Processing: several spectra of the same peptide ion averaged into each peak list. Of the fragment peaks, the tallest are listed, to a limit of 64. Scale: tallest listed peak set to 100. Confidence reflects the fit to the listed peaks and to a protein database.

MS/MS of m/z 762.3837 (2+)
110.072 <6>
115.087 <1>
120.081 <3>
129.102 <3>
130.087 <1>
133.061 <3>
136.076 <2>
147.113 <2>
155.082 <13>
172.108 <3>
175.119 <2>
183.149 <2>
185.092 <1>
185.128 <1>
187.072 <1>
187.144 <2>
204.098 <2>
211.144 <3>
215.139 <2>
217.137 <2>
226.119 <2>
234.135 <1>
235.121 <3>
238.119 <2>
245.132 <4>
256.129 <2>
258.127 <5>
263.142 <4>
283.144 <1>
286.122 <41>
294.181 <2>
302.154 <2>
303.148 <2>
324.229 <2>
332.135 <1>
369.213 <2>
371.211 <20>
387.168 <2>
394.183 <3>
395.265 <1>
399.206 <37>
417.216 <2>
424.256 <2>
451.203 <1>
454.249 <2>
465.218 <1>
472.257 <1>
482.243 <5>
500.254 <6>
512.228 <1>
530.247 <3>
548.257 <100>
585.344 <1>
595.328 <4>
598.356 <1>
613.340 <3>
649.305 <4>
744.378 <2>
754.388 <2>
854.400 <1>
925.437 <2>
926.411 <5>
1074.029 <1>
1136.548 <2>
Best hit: HSGQSWSGVPIIAAN
Reliability: 90%
Elemental formula: C67H102N20O21
Theoretical neutral mass: 1522.7528 Da
Matched intensity: 6%
Cleavages seen: 4 of 14
Source protein: GMP reductase (guaC, P60560)
Protein positions: 39-53
Organism: Escherichia coli
Order not shown by the fragments: H1-V9, P10-I11, I12-A13
Peaks accounted for:
110.072	imm(H)
926.411	b9
133.061	y1
1136.548	b11
204.098	y2
187.072	y2-17
598.356	y6

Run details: Sample organism: Escherichia coli. Fragmentation: HCD.